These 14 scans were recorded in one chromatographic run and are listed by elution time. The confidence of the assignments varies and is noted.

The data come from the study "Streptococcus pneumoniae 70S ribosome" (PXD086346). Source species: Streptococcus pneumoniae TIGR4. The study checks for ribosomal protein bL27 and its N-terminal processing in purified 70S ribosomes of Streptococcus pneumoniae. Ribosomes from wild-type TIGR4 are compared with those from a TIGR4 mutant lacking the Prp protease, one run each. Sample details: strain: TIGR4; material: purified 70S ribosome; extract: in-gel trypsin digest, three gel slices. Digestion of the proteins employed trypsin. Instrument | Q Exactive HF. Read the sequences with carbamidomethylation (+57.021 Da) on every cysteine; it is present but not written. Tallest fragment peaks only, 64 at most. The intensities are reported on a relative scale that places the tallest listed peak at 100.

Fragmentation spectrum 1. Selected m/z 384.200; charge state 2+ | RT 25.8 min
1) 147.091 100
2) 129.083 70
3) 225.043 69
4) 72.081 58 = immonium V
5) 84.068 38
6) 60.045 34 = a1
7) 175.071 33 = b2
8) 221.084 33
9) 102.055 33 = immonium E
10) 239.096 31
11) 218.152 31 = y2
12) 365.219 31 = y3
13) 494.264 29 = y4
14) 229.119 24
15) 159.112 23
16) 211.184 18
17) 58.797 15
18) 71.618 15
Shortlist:
1) SSVEFAK: 0.99
Modifications: none
Chemical formula: C34H54N8O12
Protein's organism: Streptococcus pneumoniae

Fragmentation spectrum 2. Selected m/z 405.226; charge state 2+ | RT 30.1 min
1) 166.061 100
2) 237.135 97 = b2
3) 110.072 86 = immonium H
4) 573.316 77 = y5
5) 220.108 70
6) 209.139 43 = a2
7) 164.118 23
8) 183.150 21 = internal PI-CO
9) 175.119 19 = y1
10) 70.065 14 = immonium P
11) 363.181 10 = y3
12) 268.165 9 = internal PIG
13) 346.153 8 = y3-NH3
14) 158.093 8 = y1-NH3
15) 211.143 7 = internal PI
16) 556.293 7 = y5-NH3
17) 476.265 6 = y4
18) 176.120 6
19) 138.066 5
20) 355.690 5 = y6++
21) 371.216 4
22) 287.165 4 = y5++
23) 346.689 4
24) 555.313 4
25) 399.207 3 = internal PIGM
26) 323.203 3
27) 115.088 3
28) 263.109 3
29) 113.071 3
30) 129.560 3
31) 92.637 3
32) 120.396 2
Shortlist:
1) VHPIGMR: 0.99
Modifications: none
Chemical formula: C35H60N12O8S
Protein's organism: Streptococcus pneumoniae

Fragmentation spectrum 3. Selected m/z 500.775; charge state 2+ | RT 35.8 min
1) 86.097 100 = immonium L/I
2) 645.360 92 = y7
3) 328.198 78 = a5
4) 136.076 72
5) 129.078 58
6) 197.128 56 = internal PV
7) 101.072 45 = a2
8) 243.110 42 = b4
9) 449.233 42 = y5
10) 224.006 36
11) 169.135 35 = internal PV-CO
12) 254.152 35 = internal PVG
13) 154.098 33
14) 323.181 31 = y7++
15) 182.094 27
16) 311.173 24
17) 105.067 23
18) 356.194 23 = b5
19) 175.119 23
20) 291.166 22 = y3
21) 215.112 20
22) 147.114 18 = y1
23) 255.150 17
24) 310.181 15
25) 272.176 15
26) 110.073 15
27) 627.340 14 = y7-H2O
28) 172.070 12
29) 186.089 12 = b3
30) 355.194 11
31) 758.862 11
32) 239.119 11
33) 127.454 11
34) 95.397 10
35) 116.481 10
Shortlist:
1) GAGGLPVGTSGK: 0.99
Modifications: none
Chemical formula: C42H73N13O15
Protein's organism: Streptococcus pneumoniae

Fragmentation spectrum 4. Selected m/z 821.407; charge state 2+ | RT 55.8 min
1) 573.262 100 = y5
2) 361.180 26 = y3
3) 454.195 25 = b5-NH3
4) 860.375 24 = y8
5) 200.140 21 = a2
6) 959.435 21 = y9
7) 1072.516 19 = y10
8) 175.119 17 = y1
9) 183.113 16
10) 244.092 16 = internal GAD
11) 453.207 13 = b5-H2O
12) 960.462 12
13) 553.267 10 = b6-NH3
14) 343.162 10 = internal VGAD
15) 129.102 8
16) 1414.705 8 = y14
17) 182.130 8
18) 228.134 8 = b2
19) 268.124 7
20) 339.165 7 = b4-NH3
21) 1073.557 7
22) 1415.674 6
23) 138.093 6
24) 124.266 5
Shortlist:
1) QVGADVLVATDPDADR: 0.90
Modifications: none
Chemical formula: C68H112N20O27
Protein's organism: Streptococcus pneumoniae

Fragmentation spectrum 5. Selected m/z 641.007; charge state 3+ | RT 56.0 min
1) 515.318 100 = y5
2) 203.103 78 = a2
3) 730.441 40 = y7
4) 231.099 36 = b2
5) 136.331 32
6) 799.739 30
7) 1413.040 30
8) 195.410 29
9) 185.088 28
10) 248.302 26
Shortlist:
1) TENTGQFSVNISKPGITK: 0.60

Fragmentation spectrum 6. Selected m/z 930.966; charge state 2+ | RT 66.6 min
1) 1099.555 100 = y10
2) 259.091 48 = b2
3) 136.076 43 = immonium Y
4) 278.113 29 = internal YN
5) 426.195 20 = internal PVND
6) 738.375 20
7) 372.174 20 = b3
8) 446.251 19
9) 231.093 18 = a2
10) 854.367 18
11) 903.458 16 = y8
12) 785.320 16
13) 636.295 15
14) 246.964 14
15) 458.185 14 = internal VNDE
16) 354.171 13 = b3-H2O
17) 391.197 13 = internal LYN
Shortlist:
1) EELYNLPVNDEVEAVK: 0.90
Modifications: none
Chemical formula: C82H129N19O30
Protein's organism: Streptococcus pneumoniae

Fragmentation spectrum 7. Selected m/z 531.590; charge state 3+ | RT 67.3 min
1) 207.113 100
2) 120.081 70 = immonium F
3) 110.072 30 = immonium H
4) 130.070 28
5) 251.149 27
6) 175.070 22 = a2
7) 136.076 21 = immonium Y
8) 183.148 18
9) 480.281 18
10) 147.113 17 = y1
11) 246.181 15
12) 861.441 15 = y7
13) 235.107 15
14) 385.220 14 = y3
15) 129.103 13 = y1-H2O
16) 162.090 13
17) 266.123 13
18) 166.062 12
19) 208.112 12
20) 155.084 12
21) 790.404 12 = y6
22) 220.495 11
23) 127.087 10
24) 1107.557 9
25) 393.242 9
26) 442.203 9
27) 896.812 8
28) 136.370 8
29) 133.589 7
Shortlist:
1) DSGPIDFAYEIHTK: 0.90
Modifications: none
Chemical formula: C72H105N17O24
Protein's organism: Streptococcus pneumoniae

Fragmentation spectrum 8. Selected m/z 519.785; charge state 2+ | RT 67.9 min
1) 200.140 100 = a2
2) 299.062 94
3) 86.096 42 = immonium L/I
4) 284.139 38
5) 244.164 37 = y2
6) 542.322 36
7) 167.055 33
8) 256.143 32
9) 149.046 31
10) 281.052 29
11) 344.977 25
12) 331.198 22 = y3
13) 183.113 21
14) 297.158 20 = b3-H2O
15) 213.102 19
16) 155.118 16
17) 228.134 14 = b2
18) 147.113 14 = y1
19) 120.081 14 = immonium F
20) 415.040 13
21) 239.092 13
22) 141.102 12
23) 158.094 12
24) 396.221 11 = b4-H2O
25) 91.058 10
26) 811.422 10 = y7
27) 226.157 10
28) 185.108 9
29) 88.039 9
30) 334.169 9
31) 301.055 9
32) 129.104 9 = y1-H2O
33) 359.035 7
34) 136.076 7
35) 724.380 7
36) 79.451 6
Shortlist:
1) NISVFFSPK: 0.98
Modifications: none
Chemical formula: C50H75N11O13
Protein's organism: Streptococcus pneumoniae

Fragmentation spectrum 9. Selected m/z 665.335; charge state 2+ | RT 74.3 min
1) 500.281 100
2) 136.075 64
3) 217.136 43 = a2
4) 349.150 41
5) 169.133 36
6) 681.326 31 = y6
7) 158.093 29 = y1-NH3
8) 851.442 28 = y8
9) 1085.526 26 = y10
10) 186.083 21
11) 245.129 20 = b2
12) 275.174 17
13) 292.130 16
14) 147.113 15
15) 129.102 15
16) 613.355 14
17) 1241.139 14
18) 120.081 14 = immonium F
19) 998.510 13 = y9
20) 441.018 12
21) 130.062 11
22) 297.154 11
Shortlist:
1) IMSFGLGSFSQR: 0.90
Modifications: none
Chemical formula: C59H92N16O17S
Protein's organism: Streptococcus pneumoniae

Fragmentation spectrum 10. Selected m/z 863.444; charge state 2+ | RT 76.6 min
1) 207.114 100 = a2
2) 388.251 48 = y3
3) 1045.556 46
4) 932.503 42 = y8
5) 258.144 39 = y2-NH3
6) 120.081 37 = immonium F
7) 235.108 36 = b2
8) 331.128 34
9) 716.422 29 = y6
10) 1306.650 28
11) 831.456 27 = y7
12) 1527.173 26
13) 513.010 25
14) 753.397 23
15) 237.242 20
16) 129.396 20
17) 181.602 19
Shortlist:
1) SFGQNFLTDTNILQK: 0.90
Modifications: none
Chemical formula: C77H120N20O25
Protein's organism: Streptococcus pneumoniae

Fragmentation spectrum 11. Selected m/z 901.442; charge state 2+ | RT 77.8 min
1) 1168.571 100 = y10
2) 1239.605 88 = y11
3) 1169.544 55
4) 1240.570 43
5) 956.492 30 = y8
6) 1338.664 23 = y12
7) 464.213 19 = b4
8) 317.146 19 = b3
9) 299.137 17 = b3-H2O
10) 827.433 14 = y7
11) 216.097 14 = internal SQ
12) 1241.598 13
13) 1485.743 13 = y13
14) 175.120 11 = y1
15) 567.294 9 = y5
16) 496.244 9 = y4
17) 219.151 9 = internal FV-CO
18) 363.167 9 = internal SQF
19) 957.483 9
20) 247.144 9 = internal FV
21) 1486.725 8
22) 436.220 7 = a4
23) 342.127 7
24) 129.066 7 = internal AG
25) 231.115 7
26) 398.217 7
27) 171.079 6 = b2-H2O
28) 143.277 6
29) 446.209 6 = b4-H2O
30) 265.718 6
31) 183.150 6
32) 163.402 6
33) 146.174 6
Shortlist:
1) TSQFVAPDELFAGYTR: 0.99
Modifications: none
Chemical formula: C82H120N20O26
Protein's organism: Streptococcus pneumoniae

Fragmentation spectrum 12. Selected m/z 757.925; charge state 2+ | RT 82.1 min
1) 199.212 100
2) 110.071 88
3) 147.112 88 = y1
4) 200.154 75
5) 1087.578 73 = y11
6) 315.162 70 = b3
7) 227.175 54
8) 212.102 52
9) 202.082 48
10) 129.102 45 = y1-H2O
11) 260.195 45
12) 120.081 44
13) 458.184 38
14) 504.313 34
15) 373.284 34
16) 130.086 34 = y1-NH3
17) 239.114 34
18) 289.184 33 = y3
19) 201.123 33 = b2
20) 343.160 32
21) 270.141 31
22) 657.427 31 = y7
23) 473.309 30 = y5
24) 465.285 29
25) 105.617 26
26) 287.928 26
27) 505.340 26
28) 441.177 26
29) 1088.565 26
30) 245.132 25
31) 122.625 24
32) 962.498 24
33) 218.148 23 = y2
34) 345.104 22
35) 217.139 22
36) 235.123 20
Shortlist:
1) ISNLSDDLALALAAK: 0.99
Modifications: none
Chemical formula: C66H115N17O23
Protein's organism: Streptococcus pneumoniae

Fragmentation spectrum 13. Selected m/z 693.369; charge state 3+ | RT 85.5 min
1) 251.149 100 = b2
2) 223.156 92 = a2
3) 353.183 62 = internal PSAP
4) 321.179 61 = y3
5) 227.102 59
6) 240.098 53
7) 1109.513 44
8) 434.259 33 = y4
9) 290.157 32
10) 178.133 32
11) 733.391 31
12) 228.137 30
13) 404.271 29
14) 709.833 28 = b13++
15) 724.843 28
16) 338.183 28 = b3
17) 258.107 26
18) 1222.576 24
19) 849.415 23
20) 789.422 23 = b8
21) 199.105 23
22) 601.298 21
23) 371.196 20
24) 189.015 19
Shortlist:
1) HLSPSAPVHETFDLIISSK: 0.90
Modifications: none
Chemical formula: C94H148N24O29
Protein's organism: Streptococcus pneumoniae

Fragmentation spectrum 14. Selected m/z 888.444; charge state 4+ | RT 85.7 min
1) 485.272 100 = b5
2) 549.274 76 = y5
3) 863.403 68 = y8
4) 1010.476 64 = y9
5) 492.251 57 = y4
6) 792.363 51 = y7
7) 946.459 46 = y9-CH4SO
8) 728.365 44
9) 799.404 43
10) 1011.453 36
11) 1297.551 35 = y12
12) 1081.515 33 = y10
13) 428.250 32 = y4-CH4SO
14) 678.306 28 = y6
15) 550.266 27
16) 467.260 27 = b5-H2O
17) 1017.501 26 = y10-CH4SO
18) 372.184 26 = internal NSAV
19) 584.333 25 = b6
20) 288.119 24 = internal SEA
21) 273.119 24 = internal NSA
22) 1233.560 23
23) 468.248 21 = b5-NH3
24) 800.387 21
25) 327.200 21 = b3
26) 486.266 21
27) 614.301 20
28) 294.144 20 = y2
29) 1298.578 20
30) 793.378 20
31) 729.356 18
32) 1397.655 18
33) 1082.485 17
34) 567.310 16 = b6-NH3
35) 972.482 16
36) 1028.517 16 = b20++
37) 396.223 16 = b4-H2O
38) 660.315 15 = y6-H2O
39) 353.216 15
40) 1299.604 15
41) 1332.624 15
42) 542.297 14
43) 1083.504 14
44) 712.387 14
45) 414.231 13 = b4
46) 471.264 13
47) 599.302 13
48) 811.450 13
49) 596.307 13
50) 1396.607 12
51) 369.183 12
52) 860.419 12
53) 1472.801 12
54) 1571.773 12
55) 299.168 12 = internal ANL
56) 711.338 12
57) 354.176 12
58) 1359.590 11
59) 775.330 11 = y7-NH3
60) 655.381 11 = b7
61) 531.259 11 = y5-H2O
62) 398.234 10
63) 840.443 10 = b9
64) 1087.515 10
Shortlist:
1) VLNSAVANAENNFGLDKANLVVSEAFANEGPTM[Oxidation]K: 0.90
Modifications: oxidation on M33
Chemical formula: C153H244N42O53S
Protein's organism: Streptococcus pneumoniae